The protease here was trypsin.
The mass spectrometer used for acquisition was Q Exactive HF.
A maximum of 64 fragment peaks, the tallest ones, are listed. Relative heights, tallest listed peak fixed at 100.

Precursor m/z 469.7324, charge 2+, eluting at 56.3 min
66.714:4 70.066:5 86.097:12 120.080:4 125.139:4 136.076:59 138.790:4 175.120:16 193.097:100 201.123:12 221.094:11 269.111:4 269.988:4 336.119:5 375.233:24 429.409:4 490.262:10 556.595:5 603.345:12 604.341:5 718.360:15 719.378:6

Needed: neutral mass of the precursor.
Neutral mass: 937.450 Da; formula: (m/z − 1.00728) × 2.

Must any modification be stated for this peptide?
Negative.

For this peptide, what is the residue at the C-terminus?
Residue: arginine (R).

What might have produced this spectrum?
GYDLDSLR
Conf.: 0.99
Alternatives: n/a

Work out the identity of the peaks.
y_1 at 175.120, y_3 at 375.233, y_4 at 490.262, y_5 at 603.345, y_6 at 718.360, b_2 at 221.094, b_3 at 336.119, a_2 at 193.097, int. SL at 201.123, imm. L/I at 86.097, imm. Y at 136.076

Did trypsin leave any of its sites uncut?
There are none.

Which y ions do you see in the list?
y1, y3, y4, y5 and y6.

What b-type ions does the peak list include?
b2 and b3.